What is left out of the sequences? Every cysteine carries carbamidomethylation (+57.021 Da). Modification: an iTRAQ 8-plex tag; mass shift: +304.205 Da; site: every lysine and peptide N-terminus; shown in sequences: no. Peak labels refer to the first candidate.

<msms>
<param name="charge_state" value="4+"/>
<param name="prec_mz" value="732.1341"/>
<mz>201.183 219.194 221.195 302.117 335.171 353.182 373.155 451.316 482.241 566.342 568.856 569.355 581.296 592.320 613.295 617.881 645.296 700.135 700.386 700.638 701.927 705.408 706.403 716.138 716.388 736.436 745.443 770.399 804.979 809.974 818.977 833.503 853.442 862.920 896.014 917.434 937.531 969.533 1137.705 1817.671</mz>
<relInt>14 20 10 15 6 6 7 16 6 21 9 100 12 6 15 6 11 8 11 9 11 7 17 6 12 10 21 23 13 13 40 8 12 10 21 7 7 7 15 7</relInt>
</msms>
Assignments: y1 451.316 | y2 566.342 | y4 770.399 | y5 917.434 | y9^2 645.296 | b3 592.320 | b4 705.408 | b5 1137.705 | b5^2 569.355 | b6^2 617.881 | b8^2 701.927 | b9^2 745.443 | b10^2 818.977 | b12^2 896.014 | b13^2 969.533 | y4-64 706.403 | y5-64 853.442 | y9-64^2 613.295 | b9-18^2 736.436 | b10-18^2 809.974 | prec-64^4 716.138 | PGM[Oxidation] internal 302.117 | PPAS internal 353.182 | PGM[Oxidation]A internal 373.155 | prec-64^4 M+1 716.388
Candidate: SEALKPPASFPGM[Oxidation]AM[Oxidation]GM[Oxidation]DK (prob. 95%)
PTMs: oxidation on M13, oxidation on M15 and oxidation on M17
Mass error: -4.8 ppm
Cleavages seen: 13 of 18
Precursor neutral mass: 2924.507 Da
Order taken from the database: S1-A3, P7-A8, P11-G12, G16-M17

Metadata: Source organism: Phaeodactylum tricornutum. Sample conditions: material: cells; fraction: fraction 1. Analysis was carried out on LTQ Orbitrap Velos.